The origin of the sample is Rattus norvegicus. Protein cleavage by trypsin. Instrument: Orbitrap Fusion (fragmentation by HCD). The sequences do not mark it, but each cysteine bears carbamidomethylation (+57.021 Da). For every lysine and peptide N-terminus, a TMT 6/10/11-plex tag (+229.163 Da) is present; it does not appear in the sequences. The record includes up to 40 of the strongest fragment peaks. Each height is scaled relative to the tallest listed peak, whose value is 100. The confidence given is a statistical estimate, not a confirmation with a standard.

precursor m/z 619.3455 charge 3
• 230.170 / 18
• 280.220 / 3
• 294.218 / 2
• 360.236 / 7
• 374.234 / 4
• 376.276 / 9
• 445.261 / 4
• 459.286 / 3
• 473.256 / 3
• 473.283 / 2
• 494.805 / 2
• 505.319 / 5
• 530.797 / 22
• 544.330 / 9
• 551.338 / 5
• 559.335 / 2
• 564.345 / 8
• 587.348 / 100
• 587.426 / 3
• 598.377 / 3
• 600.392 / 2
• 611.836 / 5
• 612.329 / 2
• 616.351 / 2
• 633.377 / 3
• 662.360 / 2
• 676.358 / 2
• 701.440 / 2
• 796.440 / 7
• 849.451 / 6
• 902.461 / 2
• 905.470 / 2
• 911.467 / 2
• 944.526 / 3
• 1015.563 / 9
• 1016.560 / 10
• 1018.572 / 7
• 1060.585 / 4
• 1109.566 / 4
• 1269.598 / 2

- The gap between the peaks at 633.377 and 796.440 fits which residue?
  The separation is 163.063, consistent with tyrosine (Y) at residue mass 163.063.

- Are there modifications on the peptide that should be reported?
  No, none to report.

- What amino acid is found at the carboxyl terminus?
  Residue: lysine (K).

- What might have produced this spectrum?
  1. KCPTDYQEK: near certain, 99%

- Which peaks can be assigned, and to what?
  y1 (376.276), y2 (505.319), y3 (633.377), y4 (796.440), y5 (911.467), y7 (1109.566), y8 (1269.598), b1 (587.426), b1^2+ (294.218), b2^2+ (374.234), b4^2+ (473.283), b5 (1060.585), b5^2+ (530.797), b6^2+ (612.329), b7^2+ (676.358), y3-NH3 (616.351), cleaved tag (230.170)

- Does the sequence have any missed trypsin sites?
  1 missed, following K1.

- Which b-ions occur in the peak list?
  b1, b2, b4, b5, b6 and b7.